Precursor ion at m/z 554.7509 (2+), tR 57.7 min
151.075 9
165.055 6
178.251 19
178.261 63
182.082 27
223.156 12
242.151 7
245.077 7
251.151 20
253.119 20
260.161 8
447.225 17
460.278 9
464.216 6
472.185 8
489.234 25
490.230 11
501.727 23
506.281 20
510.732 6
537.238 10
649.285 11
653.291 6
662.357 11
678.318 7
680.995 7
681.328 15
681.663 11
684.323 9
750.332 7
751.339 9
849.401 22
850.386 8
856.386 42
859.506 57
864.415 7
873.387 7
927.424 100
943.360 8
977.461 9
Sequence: DEIFHDVAY (confidence 0.85) or DEVFHDIAY (confidence 0.15)
The fragments do not clearly separate these candidates.
Mods: none
Chemical formula: C51H69N11O17
Calculated monoisotopic mass: 1107.4873 Da
Error: -0.0 ppm
Explained intensity: 31%
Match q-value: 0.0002
Ions assigned under the best match:
- 927.424: b8
- 856.386: b7
- 182.082: y1
- 253.119: y2
- 751.339: y6
- 245.077: b2
- 464.216: b8(2+)

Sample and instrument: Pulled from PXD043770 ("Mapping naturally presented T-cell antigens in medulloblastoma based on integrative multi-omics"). The sample material stems from Homo sapiens. The sample: material: brain tumor tissue; clinical group: medulloblastoma; extract: HLA class I immunoprecipitation (W6/32). Enzyme: none (no digestion step). Mass spectrometer Orbitrap Fusion Lumos, fragmentation CID.